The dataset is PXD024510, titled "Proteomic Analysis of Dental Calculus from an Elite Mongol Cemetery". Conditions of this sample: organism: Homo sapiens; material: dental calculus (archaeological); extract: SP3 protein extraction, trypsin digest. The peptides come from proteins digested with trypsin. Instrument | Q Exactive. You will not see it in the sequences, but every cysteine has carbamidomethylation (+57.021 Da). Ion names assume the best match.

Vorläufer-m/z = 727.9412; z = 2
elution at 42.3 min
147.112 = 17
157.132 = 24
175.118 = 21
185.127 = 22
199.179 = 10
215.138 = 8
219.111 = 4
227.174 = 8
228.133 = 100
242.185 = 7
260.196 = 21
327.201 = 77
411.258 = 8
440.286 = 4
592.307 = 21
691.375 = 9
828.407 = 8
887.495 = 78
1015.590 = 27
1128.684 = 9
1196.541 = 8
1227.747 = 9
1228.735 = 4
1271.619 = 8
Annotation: y1 +K at 147.112, y6 at 592.307, y7 +V at 691.375, y9 +PV at 887.495, y10 +K at 1015.590, y11 +I at 1128.684, y12 +V at 1227.747, b2 +VQ at 228.133, b3 +V at 327.201, b4 +I at 440.286, internal IK at 242.185
Candidate: VQVIKPVVGPSFGK (very strong)
Mods: none; Calculated monoisotopic mass: 1453.8657 Da; Explained intensity: 70%; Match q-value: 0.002; Measured neutral mass: 1453.868 Da; Order not fixed by the main ion series: V1-Q2, P6-V7, G9-G13